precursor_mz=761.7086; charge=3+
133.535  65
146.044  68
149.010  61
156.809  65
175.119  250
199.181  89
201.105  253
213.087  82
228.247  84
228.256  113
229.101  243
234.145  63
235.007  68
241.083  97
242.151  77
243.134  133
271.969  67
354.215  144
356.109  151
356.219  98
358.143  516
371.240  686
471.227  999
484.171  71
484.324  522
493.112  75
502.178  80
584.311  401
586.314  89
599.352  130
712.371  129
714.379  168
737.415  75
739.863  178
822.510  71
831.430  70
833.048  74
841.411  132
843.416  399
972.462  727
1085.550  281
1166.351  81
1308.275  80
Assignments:
y1+: 175.119
a2+: 201.105
b2+: 229.101
internal LQ: 242.151
internal EL: 243.134
y3-NH3+: 354.215
internal ELL: 356.219
b3+: 358.143
y3+: 371.240
b4+: 471.227
y4+: 484.324
internal QEED: 502.178
b5+: 584.311
y5+: 599.352
b6+: 712.371
y6+: 714.379
b7+: 841.411
y7+: 843.416
y8+: 972.462
y9+: 1085.550
Rank 1: [Delta:H(2)C(2)]-AMELLQEEDLIEEDDIPVR
Assignment confidence: 0.90
Alternatives: none found
Modifications: an acetaldehyde adduct on the N-terminus; Error: +2.3 ppm; Matched intensity: 77%; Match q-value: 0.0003; Observed mass: 2282.104 Da; Residues whose order the peaks leave open: A1-M2, E8-L10, P17-V18

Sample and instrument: Digestion enzyme: trypsin. Spectra were acquired on Q Exactive.